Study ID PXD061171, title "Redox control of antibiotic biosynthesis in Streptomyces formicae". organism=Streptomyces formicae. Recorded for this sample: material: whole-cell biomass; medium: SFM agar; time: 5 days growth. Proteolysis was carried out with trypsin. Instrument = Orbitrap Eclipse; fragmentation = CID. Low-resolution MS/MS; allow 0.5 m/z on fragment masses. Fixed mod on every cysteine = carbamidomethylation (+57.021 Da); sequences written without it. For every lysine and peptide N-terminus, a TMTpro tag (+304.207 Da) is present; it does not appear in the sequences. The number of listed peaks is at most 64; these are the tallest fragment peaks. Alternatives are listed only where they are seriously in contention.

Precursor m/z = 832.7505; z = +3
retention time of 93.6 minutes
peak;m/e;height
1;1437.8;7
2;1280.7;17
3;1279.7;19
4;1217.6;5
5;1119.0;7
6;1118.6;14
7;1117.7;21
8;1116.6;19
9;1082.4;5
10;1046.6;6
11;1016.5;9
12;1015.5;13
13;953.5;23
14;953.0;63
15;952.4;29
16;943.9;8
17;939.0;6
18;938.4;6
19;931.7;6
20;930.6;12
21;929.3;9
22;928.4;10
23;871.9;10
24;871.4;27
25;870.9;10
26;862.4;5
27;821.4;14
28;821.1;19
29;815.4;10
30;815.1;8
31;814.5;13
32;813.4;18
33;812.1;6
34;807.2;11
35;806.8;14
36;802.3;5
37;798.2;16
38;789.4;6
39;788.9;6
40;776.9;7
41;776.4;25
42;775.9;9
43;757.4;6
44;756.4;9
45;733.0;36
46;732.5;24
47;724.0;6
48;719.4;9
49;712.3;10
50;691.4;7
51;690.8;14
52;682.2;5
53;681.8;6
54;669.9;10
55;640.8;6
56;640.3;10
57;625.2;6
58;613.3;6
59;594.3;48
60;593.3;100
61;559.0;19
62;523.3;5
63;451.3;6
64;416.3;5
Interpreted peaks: 416.3 (b4 2+), 559.0 (y10 2+ or b7 2+), 593.3 (y5), 594.3 (y5 iso1), 690.8 (y12 2+ or b9 2+), 732.5 (b3), 756.4 (y6), 813.4 (y7), 871.4 (b13 2+), 928.4 (y8), 930.6 (b5), 931.7 (b5 iso1), 953.0 (b14 2+), 1015.5 (y9), 1016.5 (y9 iso1), 1116.6 (b7), 1217.6 (y11), 1279.7 (b8), 1280.7 (b8 iso1)
Leading candidate: IQWVVDAYTTSN(+0.98)GYPYASR 95%
Chemical formula: C108[13C]7H167N25[15N]2O35
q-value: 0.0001
Protein match: UPF0182 protein KY5_5326 (KY5_5326, A0A291QFT9)
Protein positions: 589-607
Precursor neutral mass: 2495.230 Da
Order not fixed by the main ion series: I1-W3, D6-A7, P15-R19